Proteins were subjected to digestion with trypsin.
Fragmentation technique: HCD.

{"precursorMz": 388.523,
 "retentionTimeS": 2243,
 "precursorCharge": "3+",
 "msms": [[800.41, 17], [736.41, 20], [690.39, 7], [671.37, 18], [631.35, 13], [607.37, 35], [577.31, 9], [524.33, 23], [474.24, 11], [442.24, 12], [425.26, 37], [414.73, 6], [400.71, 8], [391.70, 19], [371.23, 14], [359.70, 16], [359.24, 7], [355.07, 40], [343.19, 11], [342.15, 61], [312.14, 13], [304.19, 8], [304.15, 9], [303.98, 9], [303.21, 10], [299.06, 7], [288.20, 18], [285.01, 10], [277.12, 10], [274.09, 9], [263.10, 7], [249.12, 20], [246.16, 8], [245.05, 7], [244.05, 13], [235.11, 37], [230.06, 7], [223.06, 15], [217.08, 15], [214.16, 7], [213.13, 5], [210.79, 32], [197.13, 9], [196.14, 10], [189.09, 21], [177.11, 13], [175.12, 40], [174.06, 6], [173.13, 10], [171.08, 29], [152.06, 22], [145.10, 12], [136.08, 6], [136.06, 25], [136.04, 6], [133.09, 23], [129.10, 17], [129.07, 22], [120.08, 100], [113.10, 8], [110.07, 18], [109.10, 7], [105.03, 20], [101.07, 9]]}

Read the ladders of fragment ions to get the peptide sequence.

With m/z 388.523 and charge 3+, the precursor has a neutral mass of 1162.547 Da.

The y ions, taken from the C-terminus, build up from water plus a proton (19.018):
y1 175.12: +156.10 = R
y2 288.20: +113.08 = L/I
y3 425.26: +137.06 = H
y4 524.33: +99.07 = V
y5 671.37: +147.04 = M(+15.99)
y6 800.41: +129.04 = E
End of the y ladder to MH+: 363.14 = a gap (residues unknown)

That gives <363.14>EM[+15.9949]VHLR; these steps do not settle the rest. Any L could be I.

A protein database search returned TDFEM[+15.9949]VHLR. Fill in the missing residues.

TDF weighs 363.143, for the gap of 363.14.
The peptide's calculated mass is 1162.544 Da.

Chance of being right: 0.99
Assigned peaks: imm H 110.07, imm F 120.08, y(1) 175.12, a(2) 189.09, y(3)(2+) 213.13, b(2) 217.08, y(2) 288.20, y(6)-H2O(2+) 391.70, y(6)(2+) 400.71, y(3) 425.26, y(7)-CH4SO(2+) 442.24, y(7)(2+) 474.24, y(4) 524.33, y(5)-CH4SO 607.37, y(5) 671.37, y(6)-CH4SO 736.41, y(6) 800.41